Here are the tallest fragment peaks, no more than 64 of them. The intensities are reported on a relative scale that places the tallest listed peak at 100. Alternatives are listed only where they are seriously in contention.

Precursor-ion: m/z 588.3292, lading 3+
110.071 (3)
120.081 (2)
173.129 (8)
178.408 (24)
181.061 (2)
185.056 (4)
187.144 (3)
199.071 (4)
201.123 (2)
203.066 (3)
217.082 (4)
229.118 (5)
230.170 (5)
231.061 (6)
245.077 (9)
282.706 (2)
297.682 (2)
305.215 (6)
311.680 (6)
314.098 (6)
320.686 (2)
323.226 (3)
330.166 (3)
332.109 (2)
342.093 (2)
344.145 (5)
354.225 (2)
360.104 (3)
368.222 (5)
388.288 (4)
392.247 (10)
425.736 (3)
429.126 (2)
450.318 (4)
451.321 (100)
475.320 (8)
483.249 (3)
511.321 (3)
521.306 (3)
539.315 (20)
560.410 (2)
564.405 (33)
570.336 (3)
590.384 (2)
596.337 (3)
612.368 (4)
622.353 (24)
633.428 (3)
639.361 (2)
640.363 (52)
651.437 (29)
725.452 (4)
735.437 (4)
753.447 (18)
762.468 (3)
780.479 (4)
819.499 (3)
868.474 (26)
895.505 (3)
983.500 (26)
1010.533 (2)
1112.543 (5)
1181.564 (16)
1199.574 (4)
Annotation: 120.081 -> F immonium; 173.129 -> int. SL-CO; 199.071 -> int. ES-H2O; 201.123 -> int. SL; 203.066 -> int. DD-CO; 217.082 -> int. ES; 229.118 -> int. LD; 231.061 -> int. DD; 245.077 -> int. DE; 282.706 -> y2++; 305.215 -> intact tag; 314.098 -> int. DES-H2O; 330.166 -> int. TLD; 332.109 -> int. DES; 342.093 -> int. DDE-H2O; 344.145 -> int. LDD; 360.104 -> int. DDE; 392.247 -> b1; 451.321 -> y1; 511.321 -> a2; 521.306 -> b2-H2O; 539.315 -> b2; 564.405 -> y2; 612.368 -> a3; 622.353 -> b3-H2O; 633.428 -> y3-H2O; 640.363 -> b3; 651.437 -> y3; 725.452 -> a4; 735.437 -> b4-H2O; 753.447 -> b4; 762.468 -> y4-H2O; 780.479 -> y4; 868.474 -> b5; 895.505 -> y5; 983.500 -> b6; 1010.533 -> y6; 1112.543 -> b7; 1181.564 -> b8-H2O; 1199.574 -> b8
Possible peptides: {"(+304.21)-SFTLDDESLK(+304.21)": 0.99}
Modifications: a TMTpro tag on the N-terminus and a TMTpro tag on K10
Calculated mass: 1761.9646 Da
Precursor mass error: +0.7 ppm
Intensity explained: 82%
Bond coverage: 9 of 9
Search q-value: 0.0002
Order taken from the database: none

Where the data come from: The sample is from Homo sapiens. Sample conditions: strain: HCT116; material: cell lysate; extract: soluble fraction after 48-58 °C heat gradient; multiplexed treatments: water control, O-acetyl-ADP-ribose, ADP-ribose, nicotinamide, NAD, AMP (1 mM each). Peptides were produced with trypsin as the protease. Fragment spectra were generated by HCD and measured on Orbitrap Fusion Lumos.